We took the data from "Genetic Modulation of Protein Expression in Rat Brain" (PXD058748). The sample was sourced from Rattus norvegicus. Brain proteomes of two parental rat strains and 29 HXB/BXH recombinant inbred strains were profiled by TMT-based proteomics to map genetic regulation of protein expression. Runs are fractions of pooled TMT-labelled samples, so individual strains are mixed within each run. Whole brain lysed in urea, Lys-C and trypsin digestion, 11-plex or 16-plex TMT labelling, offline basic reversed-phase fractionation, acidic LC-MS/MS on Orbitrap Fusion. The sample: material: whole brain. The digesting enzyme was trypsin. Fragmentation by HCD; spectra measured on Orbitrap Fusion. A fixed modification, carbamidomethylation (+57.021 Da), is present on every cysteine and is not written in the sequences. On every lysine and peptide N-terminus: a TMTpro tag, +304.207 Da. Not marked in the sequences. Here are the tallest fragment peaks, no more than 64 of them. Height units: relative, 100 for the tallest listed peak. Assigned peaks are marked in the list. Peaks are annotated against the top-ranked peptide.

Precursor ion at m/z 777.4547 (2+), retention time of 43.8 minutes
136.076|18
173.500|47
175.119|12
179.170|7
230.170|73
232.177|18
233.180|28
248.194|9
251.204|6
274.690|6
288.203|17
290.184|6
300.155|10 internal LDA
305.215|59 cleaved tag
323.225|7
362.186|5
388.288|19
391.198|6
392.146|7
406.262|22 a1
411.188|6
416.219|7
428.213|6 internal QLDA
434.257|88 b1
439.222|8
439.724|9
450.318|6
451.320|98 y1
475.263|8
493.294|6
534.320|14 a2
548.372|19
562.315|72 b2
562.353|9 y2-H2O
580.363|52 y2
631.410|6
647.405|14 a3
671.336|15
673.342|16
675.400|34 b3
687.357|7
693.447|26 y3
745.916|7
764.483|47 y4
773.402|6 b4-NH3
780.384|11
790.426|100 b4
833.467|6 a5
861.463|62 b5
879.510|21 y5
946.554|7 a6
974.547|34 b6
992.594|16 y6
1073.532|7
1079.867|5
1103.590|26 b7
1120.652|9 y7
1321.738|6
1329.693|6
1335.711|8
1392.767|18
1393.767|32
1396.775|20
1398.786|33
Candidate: EQLDALEK
ID confidence: 99%
Molecular formula: C56[13C]14H118N12[15N]4O22
Theoretical neutral mass: 1552.8958 Da
Precursor mass error: -0.6 ppm
Matched intensity: 60%
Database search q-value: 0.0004
Measured neutral mass: 1552.895 Da